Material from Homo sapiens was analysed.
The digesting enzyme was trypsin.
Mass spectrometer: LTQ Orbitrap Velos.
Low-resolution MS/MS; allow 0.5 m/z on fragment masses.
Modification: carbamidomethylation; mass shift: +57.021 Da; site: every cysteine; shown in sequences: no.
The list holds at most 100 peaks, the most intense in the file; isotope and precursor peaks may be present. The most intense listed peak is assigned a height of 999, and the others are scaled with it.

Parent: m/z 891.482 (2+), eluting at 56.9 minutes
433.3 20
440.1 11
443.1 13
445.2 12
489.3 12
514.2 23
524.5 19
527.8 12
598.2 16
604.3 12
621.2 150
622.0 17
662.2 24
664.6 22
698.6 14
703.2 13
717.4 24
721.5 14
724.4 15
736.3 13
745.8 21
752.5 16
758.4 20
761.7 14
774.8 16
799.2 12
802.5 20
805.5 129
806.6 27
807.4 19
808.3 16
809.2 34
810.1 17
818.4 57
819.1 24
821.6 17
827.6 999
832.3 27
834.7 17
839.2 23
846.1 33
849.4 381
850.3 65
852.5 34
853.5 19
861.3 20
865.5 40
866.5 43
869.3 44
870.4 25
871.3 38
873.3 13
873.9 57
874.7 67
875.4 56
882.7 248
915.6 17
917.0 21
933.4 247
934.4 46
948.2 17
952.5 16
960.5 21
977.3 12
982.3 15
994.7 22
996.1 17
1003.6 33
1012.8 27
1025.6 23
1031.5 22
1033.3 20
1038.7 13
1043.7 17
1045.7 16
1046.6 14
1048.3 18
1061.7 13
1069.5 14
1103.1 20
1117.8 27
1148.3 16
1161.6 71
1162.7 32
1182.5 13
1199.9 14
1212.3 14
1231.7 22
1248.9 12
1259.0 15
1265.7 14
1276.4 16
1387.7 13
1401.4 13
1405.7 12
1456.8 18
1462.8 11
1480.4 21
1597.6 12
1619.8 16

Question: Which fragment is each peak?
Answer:
664.6 → y5
933.4 → y8
1161.6 → y10
621.2 → b5
849.4 → b7
1231.7 → b11
1031.5 → y9-NH3
717.4 → b6-NH3
832.3 → b7-NH3
882.7 → prec-H2O^2+
850.3 → b7 iso1
934.4 → y8 iso1
1162.7 → y10 iso1

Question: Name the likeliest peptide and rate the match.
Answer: YGREDLDVLGLTFRK
Estimated confidence: very strong
Other candidates: none

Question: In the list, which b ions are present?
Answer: b5, b7 and b11.

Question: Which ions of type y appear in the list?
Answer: y5, y8 and y10.

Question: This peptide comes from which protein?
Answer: Beta-arrestin-1 (ARRB1, P49407), residues 63 to 77.